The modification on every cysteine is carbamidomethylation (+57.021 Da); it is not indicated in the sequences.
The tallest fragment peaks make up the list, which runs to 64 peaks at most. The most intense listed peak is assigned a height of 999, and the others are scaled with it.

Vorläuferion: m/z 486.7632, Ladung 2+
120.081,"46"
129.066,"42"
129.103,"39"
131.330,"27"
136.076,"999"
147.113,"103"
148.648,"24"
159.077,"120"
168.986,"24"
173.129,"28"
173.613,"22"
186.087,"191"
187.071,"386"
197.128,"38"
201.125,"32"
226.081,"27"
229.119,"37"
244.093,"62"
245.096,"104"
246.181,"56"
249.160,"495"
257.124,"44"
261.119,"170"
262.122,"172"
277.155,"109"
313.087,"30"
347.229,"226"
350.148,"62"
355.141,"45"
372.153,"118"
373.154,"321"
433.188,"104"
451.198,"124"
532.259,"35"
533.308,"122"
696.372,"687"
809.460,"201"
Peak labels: 147.113 -> y1 +K, 246.181 -> y2 +V, 347.229 -> y3 +T, 533.308 -> y4 +W, 696.372 -> y5 +Y, 809.460 -> y6 +L, 277.155 -> b2 +YL, 129.103 -> y1-H2O, 249.160 -> a2, 173.129 -> internal-TV-CO, 201.125 -> internal-TV, 350.148 -> internal-YW, 433.188 -> internal-YWT-H2O, 451.198 -> internal-YWT, 136.076 -> imm. Y
Assignment: YLYWTVK
P(correct): 0.99
Elemental formula: C50H69N9O11 | Explained intensity: 62% | Bonds covered: 6 of 6 | Organism: Trichoplusia ni | Residues the ladder does not order: none

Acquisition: Organisms in this study: Spodoptera frugiperda and Trichoplusia ni. Recorded for this sample: strain: High Five; material: cells; extract: tryptic peptides, high pH reversed-phase prefractionated; method: MaxQuant Andromeda peak list, HCD FTMS. Proteolysis: trypsin. Processing: isotope clusters collapsed and converted to charge 1; other peaks left as measured.